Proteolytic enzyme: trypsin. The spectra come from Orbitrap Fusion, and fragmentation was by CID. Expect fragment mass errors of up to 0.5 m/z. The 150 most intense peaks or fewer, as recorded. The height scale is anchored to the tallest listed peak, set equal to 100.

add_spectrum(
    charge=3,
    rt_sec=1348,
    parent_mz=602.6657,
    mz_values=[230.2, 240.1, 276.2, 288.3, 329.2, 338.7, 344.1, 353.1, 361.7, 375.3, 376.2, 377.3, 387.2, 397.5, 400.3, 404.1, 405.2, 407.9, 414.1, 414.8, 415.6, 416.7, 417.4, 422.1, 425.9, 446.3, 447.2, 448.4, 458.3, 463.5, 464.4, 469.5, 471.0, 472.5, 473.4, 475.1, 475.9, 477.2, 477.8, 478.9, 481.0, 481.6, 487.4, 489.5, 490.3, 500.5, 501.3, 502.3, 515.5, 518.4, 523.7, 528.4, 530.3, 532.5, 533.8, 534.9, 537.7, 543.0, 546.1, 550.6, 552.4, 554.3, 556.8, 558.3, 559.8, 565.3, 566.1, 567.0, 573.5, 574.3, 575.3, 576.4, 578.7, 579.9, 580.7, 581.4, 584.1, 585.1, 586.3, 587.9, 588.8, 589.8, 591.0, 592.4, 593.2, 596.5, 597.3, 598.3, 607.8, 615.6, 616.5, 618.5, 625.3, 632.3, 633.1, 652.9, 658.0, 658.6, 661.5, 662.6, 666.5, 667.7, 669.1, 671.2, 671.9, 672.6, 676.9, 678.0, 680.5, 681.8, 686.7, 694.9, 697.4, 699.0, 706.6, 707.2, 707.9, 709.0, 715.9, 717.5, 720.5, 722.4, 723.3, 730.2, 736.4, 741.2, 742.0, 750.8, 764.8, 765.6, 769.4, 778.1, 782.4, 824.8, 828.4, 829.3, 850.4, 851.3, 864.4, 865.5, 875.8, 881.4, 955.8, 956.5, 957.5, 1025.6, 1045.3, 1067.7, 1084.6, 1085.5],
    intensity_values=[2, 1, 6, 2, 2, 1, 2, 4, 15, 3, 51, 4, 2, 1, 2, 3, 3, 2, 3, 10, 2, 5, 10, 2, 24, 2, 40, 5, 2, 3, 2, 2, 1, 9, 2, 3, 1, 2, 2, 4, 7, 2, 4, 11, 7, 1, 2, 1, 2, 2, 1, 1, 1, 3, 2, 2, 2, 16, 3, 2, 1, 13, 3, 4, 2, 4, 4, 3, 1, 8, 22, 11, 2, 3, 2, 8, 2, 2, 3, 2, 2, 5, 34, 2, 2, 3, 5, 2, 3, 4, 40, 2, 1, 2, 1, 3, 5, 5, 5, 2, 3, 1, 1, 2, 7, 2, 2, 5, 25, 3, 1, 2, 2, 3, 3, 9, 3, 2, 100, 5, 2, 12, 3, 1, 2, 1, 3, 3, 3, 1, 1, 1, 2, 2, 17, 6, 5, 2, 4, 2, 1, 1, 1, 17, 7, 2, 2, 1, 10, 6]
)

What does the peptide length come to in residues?
A total of 11 residues.

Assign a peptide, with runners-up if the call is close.
(tmt)-LEQDLQQM(ox)QAK(tmt)
ID confidence: near certain

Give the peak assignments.
y4(2+)	361.7
y1	376.2
y1+i	377.3
b5(2+)	414.8
y5-NH3(2+)	417.4
y5(2+)	425.9
y2	447.2
y2+i	448.4
b7(2+)	543.0
y3	575.3
b8(2+)	616.5
b9(2+)	680.5
b10(2+)	715.9
y4	722.4
b5	828.4
b5+i	829.3
y5	850.4
y5+i	851.3
b6	956.5
b6+i	957.5
b7	1084.6
b7+i	1085.5

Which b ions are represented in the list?
b5, b6, b7, b8, b9 and b10.